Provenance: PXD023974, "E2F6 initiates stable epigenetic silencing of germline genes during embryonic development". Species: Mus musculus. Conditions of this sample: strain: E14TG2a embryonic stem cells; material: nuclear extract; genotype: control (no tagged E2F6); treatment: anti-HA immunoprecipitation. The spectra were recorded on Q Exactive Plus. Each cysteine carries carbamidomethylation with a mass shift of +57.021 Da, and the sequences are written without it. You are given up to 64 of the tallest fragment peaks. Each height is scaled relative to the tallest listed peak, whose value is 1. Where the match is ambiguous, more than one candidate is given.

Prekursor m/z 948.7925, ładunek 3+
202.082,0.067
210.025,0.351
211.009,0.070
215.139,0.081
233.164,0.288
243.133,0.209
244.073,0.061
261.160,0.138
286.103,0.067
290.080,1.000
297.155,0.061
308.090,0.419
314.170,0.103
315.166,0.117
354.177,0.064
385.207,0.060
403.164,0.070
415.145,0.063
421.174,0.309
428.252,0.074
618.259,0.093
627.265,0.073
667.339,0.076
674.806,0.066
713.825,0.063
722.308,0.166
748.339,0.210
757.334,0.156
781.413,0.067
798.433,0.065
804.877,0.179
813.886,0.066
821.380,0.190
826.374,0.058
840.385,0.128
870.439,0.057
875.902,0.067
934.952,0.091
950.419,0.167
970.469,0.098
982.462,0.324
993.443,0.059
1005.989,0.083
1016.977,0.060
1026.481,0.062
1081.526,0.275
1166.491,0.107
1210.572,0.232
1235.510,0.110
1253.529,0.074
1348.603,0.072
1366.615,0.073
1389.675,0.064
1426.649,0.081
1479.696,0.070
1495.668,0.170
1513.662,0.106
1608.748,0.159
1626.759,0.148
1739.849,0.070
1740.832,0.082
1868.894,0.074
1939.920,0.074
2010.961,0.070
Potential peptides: {"FIPDHSEGVVETDSILEAAVNSILEC": 0.99}
Modifications: only the fixed ones
Calculated monoisotopic mass: 2843.3535 Da
Precursor mass error: +0.8 ppm
Protein: BRD4-interacting chromatin-remodeling complex-associated protein-like (Bicral, Q8CHH5)
Residues the ladder does not order: F1-I2, P3-E7, G8-V9, T12-D13, V20-I23, E25-C26
Peak annotations: 308.09 = y2 +EC | 421.17 = y3 +L | 261.16 = b2 +FI | 826.37 = b7 | 982.46 = b9 +GV | 1081.53 = b10 +V | 1210.57 = b11 +E | 1426.65 = b13 +TD | 713.83 = b13++ | 1513.66 = b14 +S | 757.33 = b14++ | 1626.76 = b15 +I | 813.89 = b15++ | 1739.85 = b16 +L | 870.44 = b16++ | 1868.89 = b17 +E | 934.95 = b17++ | 1939.92 = b18 +A | 970.47 = b18++ | 2010.96 = b19 +A | 1005.99 = b19++ | 290.08 = y2-H2O | 403.16 = y3-H2O | 1495.67 = b14-H2O | 748.34 = b14-H2O++ | 1608.75 = b15-H2O | 804.88 = b15-H2O++ | 233.16 = a2 | 202.08 = int(NS) | 215.14 = int(LE-CO) | 243.13 = int(LE) | 297.16 = int(NSI-H2O) | 314.17 = int(LEA) | 315.17 = int(NSI) | 385.21 = int(EGVV) | 428.25 = int(NSIL) | 1740.83 = b16 isotope